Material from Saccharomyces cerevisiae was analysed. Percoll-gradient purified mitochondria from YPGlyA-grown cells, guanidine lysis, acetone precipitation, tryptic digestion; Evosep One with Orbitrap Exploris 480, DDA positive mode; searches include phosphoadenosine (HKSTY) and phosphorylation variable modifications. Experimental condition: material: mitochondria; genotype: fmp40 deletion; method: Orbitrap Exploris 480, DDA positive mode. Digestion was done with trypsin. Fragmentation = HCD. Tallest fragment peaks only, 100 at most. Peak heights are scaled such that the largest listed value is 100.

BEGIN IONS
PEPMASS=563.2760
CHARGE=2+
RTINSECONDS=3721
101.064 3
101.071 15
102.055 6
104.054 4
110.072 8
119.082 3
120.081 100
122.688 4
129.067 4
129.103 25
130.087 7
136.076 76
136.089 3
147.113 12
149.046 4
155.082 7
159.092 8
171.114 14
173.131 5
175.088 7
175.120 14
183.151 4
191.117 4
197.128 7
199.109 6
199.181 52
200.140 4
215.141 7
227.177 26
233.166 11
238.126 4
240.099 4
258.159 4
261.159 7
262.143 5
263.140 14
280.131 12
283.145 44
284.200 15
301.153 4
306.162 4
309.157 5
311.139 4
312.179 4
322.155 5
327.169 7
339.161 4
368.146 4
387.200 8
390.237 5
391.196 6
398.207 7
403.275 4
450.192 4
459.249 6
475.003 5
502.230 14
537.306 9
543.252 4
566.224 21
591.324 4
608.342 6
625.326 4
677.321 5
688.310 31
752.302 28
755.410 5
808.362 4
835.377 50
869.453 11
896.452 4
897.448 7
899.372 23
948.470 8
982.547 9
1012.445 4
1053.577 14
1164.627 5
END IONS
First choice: LLFWDEM[Oxidation]R
Confidence: 0.99
Calculated mass: 1124.5325 Da
Precursor error: +4.4 ppm
Share of listed intensity explained: 45%
Bonds covered: 6 of 7
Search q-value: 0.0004
Source protein: MIOREX complex component 7 (MRX7, P53869)
Protein positions: 63-70
Organism: Saccharomyces cerevisiae
Observed mass: 1124.537 Da
Residues the ladder does not order: D5-E6
Fragment annotation:
ion	m/z
y1	175.120
y2	322.155
y4	566.224
y5	752.302
y6	899.372
y6 2+	450.192
y7	1012.445
b2	227.177
y2-CH4SO	258.159
y3-CH4SO	387.200
y4-CH4SO	502.230
y5-CH4SO	688.310
y5-NH3 2+	368.146
y6-CH4SO	835.377
a2	199.181
imm(E)	102.055
imm(M)	104.054
imm(F)	120.081
imm(W)	159.092